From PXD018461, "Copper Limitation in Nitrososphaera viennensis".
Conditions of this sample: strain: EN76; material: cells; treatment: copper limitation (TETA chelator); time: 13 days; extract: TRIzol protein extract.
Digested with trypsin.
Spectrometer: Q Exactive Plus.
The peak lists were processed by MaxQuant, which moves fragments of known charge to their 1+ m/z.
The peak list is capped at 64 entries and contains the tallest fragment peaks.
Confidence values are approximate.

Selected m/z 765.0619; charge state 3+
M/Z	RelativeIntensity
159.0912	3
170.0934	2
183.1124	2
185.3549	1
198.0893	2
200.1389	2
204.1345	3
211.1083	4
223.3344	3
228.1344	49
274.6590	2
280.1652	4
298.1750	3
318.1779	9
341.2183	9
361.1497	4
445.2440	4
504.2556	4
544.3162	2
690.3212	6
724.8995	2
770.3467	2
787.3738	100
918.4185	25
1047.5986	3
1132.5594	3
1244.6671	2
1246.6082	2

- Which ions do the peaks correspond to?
  787.3738  y_7
228.1344  b_2
918.4185  y_8
318.1779  y_3
341.2183  b_3
690.3212  y_6
445.2440  internal-PSIF
504.2556  y_4
280.1652  internal-LPS-H2O
211.1083  b_2-NH3
298.1750  internal-LPS
1047.5986  b_9
204.1345  y_2
159.0912  W immonium
200.1389  a_2
770.3467  y_7-NH3
1244.6671  b_12-H2O
544.3162  internal-PSIFV

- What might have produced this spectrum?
  - LNLPSIFVYGGTIMPGEWNGK, probability 0.99

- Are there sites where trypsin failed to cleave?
  Missed sites: 0.

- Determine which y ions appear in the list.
  y2, y3, y4, y6, y7 and y8.

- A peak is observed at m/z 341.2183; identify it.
  That peak, m/z 341.2183, is b_3: the first 3 residues (LNL), charge 1+.